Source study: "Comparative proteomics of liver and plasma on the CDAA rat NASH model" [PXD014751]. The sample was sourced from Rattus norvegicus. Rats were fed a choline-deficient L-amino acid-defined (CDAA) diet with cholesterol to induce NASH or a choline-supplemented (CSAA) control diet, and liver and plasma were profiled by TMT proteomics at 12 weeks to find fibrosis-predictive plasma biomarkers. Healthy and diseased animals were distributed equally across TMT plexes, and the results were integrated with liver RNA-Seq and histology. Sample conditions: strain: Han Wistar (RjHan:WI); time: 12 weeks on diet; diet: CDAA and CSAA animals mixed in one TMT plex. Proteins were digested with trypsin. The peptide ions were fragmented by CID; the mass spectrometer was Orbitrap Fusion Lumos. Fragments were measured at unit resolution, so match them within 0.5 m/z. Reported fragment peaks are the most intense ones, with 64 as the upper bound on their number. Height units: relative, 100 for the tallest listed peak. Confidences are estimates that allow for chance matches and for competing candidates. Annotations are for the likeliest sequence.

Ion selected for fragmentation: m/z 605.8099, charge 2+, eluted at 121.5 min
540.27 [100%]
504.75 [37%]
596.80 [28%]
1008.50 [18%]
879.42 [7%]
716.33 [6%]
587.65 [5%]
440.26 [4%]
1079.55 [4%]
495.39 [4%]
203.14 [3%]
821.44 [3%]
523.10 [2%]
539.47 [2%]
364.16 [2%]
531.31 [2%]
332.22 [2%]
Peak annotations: 203.14 -> y2; 332.22 -> y3; 495.39 -> y4; 716.33 -> b4; 879.42 -> b5; 1008.50 -> b6; 1079.55 -> b7; 596.80 -> prec-H2O^2+
Call: (tmt)-QTQEYEAL
Certainty: confident, 99%
Modifications: a TMT 6/10/11-plex tag on the N-terminus
Theoretical neutral mass: 1209.6080 Da
Error: -2.3 ppm
Matched intensity: 31%
Bond coverage: 4 of 7
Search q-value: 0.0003
Protein match: Keratin, type I cytoskeletal 18 (Krt18, Q5BJY9)
Location: 352-359
Measured neutral mass: 1209.605 Da
Termini: one end was not made by the enzyme
Stretches of unproven order: Q1-E4